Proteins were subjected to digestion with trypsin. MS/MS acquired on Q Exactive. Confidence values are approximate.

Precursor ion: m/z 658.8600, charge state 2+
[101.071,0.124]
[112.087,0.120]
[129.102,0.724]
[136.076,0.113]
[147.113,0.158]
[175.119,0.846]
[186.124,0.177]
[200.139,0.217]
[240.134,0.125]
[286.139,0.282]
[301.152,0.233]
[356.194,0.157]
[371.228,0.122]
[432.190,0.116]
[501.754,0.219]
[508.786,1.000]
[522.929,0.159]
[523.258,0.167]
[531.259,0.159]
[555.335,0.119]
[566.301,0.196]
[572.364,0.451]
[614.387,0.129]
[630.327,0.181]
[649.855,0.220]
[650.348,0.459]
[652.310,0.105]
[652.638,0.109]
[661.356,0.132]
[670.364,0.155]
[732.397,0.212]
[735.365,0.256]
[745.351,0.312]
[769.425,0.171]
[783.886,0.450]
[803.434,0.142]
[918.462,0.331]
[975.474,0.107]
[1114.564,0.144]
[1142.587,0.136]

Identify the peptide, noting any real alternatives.
  GKDMVVDIQRR (99%)

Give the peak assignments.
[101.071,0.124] [immonium Q]
[112.087,0.120] [immonium R-NH3]
[129.102,0.724] [unassigned]
[136.076,0.113] [unassigned]
[147.113,0.158] [unassigned]
[175.119,0.846] [y1]
[186.124,0.177] [b2]
[200.139,0.217] [unassigned]
[240.134,0.125] [unassigned]
[286.139,0.282] [unassigned]
[301.152,0.233] [b3]
[356.194,0.157] [unassigned]
[371.228,0.122] [unassigned]
[432.190,0.116] [b4]
[501.754,0.219] [unassigned]
[508.786,1.000] [y8++]
[522.929,0.159] [unassigned]
[523.258,0.167] [unassigned]
[531.259,0.159] [b5]
[555.335,0.119] [y4-NH3]
[566.301,0.196] [y9++]
[572.364,0.451] [y4]
[614.387,0.129] [unassigned]
[630.327,0.181] [b6]
[649.855,0.220] [precursor-H2O++]
[650.348,0.459] [precursor-NH3++]
[652.310,0.105] [unassigned]
[652.638,0.109] [unassigned]
[661.356,0.132] [unassigned]
[670.364,0.155] [y5-NH3]
[732.397,0.212] [unassigned]
[735.365,0.256] [unassigned]
[745.351,0.312] [b7]
[769.425,0.171] [y6-NH3]
[783.886,0.450] [unassigned]
[803.434,0.142] [unassigned]
[918.462,0.331] [unassigned]
[975.474,0.107] [unassigned]
[1114.564,0.144] [y9-NH3]
[1142.587,0.136] [unassigned]